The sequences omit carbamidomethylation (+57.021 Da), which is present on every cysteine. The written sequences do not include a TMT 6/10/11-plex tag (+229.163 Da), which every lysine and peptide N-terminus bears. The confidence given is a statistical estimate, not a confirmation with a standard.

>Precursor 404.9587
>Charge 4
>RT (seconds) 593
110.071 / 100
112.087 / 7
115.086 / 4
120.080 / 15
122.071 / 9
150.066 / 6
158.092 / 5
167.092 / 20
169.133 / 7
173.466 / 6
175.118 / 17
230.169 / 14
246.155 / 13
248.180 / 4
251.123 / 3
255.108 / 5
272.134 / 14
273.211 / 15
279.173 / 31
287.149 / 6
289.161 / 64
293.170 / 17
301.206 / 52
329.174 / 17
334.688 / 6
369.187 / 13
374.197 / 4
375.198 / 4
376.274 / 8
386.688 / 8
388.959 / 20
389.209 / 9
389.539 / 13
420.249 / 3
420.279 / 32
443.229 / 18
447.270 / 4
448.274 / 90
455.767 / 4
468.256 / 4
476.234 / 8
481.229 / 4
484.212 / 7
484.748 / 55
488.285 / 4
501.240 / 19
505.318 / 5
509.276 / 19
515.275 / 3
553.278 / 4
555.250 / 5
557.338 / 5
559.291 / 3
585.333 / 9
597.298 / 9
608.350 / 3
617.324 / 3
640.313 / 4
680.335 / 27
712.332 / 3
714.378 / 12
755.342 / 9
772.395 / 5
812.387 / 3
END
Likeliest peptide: AFHM(ox)LDRPDNR
Certainty: 0.99
PTMs: oxidation on M4
Chemical formula: C66[13C]4H110N21[15N]O20S
Monoisotopic mass: 1615.8092 Da
From protein: Uncharacterized protein (CTHT_0020030, G0S382)
Taxon: Chaetomium thermophilum
Order taken from the database: P8-D9
Peak labels:
110.071: Imm-H
112.087: Imm-R-NH3
120.080: Imm-F
158.092: y1-NH3
175.118: y1
230.169: intact tag
251.123: y4(2+)
272.134: y2-NH3
273.211: a1
289.161: y2
293.170: b3(2+)
301.206: b1
329.174: y5(2+)
369.187: internal DRP
386.688: y6(2+)
388.959: precursor-CH4SO(4+)
389.209: precursor-CH4SO(4+) M+1
420.279: a2
443.229: y7(2+)
448.274: b2
484.212: y4-NH3
501.240: y4
557.338: a3
585.333: b3
640.313: y5-NH3
755.342: y6-NH3

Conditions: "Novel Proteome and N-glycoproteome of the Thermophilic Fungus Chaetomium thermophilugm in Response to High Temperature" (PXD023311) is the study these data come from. Source organism: Thermochaetoides thermophila. Sample details: strain: CGMCC 3.17990; material: mycelium; medium: CCM medium; time: 3 days growth; temperature: 30, 50 and 55 °C mixed in one TMT set; fraction: 5. The protease here was trypsin. Note that the data were acquired on Q Exactive Plus with HCD fragmentation.